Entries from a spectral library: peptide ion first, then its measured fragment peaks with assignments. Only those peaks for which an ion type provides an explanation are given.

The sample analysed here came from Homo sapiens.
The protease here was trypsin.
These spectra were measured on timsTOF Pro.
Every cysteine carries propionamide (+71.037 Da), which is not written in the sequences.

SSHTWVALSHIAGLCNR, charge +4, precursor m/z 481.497
(704.349,1.00)[y6] (633.310,0.55)[y5] (698.330,0.27)[b6] (817.443,0.26)[y7] (413.179,0.26)[b4] (409.218,0.26)[y7++] (599.263,0.25)[b5] (395.164,0.18)[b4-H2O]
(578.312,0.17)[y10++ 13C] (577.811,0.16)[y10++] (512.256,0.12)[y9-H2O++] (521.260,0.12)[y9++] (1041.541,0.09)[y9] (477.753,0.08)[y8++] (613.327,0.08)[y11++]
Estimated confidence: very high, 99%

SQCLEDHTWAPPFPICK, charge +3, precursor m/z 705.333
(872.469,1.00)[y7] (436.740,0.89)[y7++] (775.416,0.77)[y6] (949.946,0.39)[y15++] (1242.515,0.29)[b10] (943.503,0.22)[y8] (531.296,0.19)[y4] (792.354,0.13)[b13++]
(941.427,0.10)[y15-NH3++] (321.159,0.10)[y2] (678.356,0.09)[y5] (884.365,0.08)[b7] (390.144,0.07)[b3] (699.322,0.07)[p-H2O+++]
Estimated confidence: very high, 99%